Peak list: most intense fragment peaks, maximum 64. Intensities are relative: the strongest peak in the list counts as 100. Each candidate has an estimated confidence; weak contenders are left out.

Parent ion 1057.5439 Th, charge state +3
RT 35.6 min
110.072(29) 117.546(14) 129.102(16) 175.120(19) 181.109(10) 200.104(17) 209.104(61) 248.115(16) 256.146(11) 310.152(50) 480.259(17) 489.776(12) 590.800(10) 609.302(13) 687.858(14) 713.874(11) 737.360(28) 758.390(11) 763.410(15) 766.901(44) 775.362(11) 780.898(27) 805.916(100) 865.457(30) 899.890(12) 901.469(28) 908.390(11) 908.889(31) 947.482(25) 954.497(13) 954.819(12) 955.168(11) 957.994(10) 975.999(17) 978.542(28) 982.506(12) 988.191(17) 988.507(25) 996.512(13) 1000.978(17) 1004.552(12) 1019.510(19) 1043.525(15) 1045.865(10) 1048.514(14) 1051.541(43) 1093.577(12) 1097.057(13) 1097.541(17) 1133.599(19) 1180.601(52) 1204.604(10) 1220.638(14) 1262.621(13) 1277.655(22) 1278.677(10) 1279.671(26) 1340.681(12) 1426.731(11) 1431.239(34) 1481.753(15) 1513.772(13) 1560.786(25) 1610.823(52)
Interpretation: HATPKLDQLESGPWPSFVSDIKQEAAYR - 99%
PTMs: none
Calculated monoisotopic mass: 3169.5833 Da
Precursor error: +8.4 ppm
Share of listed intensity explained: 67%
Bonds covered: 20 of 27
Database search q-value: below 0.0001
Taxon: Nitratidesulfovibrio vulgaris
Residues the ladder does not order: H1-A2, P4-D7, Q8-L9, A25-Y27
Fragment assignments:
mz,ion
805.916,y14^2
209.104,b2
1610.823,y14
1180.601,y10
310.152,b3
1051.541,p-H2O^3
1431.239,y25^2
865.457,y7
110.072,H immonium
737.360,y6
978.542,y8
780.898,b14^2
1279.671,y11
947.482,y16^2
1560.786,b14
1277.655,b12
1133.599,b10
175.120,y1
1019.510,y18^2
480.259,y4
975.999,y17^2
763.410,b7
1481.753,y26^2
687.858,b13^2
1220.638,b11
609.302,y5
1513.772,y13
954.497,y25^3
1004.552,b9
1093.577,y9
489.776,y8^2
1426.731,y12
713.874,y12^2
181.109,a2
1204.604,y21^2
590.800,y10^2

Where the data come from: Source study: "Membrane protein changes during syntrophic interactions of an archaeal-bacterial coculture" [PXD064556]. Species in the dataset: Nitratidesulfovibrio vulgaris str. Hildenborough and Methanococcus maripaludis S2. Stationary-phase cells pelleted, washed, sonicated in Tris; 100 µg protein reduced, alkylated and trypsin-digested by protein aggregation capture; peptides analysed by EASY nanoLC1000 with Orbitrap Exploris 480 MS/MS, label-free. The sample: material: whole cells; medium: CCMA medium, anaerobic, 37 °C; time: stationary phase. enzyme=trypsin. Measured on Orbitrap Exploris 480 (HCD).